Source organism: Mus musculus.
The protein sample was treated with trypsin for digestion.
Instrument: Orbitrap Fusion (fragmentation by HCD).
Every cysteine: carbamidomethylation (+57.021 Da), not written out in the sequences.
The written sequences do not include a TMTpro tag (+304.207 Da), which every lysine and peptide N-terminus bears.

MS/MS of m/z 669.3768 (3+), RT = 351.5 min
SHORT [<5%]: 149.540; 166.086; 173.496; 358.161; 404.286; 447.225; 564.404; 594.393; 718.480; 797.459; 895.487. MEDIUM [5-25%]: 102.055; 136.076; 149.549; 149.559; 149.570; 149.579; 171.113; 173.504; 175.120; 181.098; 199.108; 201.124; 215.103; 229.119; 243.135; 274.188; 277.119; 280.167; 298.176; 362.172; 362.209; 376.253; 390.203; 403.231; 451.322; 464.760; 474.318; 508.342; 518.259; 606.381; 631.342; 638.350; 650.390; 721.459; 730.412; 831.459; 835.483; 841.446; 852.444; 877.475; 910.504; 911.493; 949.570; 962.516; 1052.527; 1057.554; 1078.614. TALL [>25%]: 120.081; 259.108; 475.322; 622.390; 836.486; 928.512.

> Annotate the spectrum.
102.055 -> imm(E), 120.081 -> imm(F), 171.113 -> PT-CO internal, 175.120 -> y(1), 181.098 -> PT-H2O internal, 199.108 -> PT internal, 201.124 -> TV internal, 215.103 -> VD internal, 229.119 -> DL internal, 243.135 -> LE internal, 274.188 -> y(2), 280.167 -> PTV-H2O internal, 298.176 -> PTV internal, 358.161 -> DLE internal, 362.172 -> FVD internal, 376.253 -> b(1), 403.231 -> y(3), 464.760 -> y(8)^2, 475.322 -> b(2), 518.259 -> y(4), 594.393 -> a(3), 622.390 -> b(3), 631.342 -> y(5), 721.459 -> b(4), 730.412 -> y(6), 831.459 -> y(7), 836.486 -> b(5), 910.504 -> y(8)-H2O, 911.493 -> y(8)-NH3, 928.512 -> y(8), 949.570 -> b(6), 1057.554 -> y(9), 1078.614 -> b(7)

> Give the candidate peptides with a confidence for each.
AVFVDLEPTVIDEVR (near certain, 99%)

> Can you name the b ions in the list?
b1, b2, b3, b4, b5, b6 and b7.

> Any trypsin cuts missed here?
No site was missed.